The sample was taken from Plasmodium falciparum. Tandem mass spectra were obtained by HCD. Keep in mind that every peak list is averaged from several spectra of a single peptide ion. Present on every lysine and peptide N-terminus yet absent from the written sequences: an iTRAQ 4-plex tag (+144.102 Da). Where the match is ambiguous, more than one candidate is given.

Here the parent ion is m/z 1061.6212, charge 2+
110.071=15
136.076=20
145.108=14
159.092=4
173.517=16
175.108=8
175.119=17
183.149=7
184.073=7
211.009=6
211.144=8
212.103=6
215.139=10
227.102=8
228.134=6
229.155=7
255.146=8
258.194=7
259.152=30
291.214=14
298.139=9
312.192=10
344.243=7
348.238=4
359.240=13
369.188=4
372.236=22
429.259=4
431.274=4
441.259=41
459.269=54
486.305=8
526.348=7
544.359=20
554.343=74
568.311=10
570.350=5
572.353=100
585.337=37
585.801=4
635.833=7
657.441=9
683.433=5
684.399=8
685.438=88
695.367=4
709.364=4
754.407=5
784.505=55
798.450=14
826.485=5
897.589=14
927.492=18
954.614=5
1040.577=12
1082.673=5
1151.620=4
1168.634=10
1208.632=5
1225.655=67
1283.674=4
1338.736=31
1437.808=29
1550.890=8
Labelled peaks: y1 +R (175.119) | y3 +AL (359.240) | y5 +PE (585.337) | y6 +V (684.399) | y7 +N (798.450) | y8 +E (927.492) | y9 +I (1040.577) | y10 +Q (1168.634) | y11 +G (1225.655) | y12 +L (1338.736) | y13 +V (1437.808) | y14 +I (1550.890) | b1 +N (259.152) | b2 +L (372.236) | b3 +S (459.269) | b4 +L (572.353) | b5 +I (685.438) | b6 +V (784.505) | b7 +L (897.589) | b8 +G (954.614) | b9 +Q (1082.673) | y5-NH3 (568.311) | y11-NH3 (1208.632) | b3-H2O (441.259) | b4-H2O (554.343) | a2 (344.243) | a3 (431.274) | a4 (544.359) | a5 (657.441) | int PE (227.102) | int PEA (298.139) | whole tag (145.108)
Call: NLSLIVLGQIENVPEALR
Match confidence: 99%
Close rivals: none found
Modified residues: only the fixed ones
Molecular formula: C92[13C]3H164N25[15N]O28
Intensity explained: 78%
Backbone bonds with an ion: 15 of 17